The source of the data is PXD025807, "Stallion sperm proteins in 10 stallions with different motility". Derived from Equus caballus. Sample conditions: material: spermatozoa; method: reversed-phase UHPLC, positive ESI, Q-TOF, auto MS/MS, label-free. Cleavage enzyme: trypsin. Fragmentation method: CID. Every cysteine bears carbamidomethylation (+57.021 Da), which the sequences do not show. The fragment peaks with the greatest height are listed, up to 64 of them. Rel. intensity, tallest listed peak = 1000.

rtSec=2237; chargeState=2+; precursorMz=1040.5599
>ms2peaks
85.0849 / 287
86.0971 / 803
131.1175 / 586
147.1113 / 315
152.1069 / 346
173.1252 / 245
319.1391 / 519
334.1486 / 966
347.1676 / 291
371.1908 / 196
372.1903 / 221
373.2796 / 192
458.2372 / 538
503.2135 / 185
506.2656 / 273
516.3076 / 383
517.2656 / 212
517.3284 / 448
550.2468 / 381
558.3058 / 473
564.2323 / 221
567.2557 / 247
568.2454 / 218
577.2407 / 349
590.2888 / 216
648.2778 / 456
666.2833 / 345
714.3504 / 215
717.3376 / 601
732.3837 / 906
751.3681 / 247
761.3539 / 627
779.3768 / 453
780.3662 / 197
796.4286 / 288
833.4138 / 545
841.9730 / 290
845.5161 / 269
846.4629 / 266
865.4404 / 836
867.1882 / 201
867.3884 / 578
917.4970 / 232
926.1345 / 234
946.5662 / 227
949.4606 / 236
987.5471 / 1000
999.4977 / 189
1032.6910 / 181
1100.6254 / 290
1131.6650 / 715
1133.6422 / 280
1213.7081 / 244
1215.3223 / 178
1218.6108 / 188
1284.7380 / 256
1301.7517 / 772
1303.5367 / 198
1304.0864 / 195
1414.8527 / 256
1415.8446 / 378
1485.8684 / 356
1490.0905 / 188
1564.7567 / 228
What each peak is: y1 +K = 147.1113 | y3 +IL = 373.2796 | y5 +GS = 517.3284 | y11 = 1131.6650 | y13 +GL = 1301.7517 | y14 +I = 1414.8527 | y15 +A = 1485.8684 | b6 = 666.2833 | b7 +I = 779.3768 | b9 +GL = 949.4606 | y13-17 = 1284.7380 | b5-18 = 577.2407 | b6-18 = 648.2778 | b7-18 = 761.3539 | b12-18 = 1218.6108 | a7 = 751.3681 | int(SWAI) = 458.2372 | immonium L/I = 86.0971 | y14 iso1 = 1415.8446
Possible sequences:
1. GYTSWAIGLSVTDLVGSILK | 90%
Theoretical neutral mass: 2079.1252 Da; Intensity explained: 34%; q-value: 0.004; Source protein: L-lactate dehydrogenase (LDHC, A0A5F5PIH4); Organism: Equus caballus; Order not shown by the fragments: G1-W5, G8-L9, S10-V15, G16-S17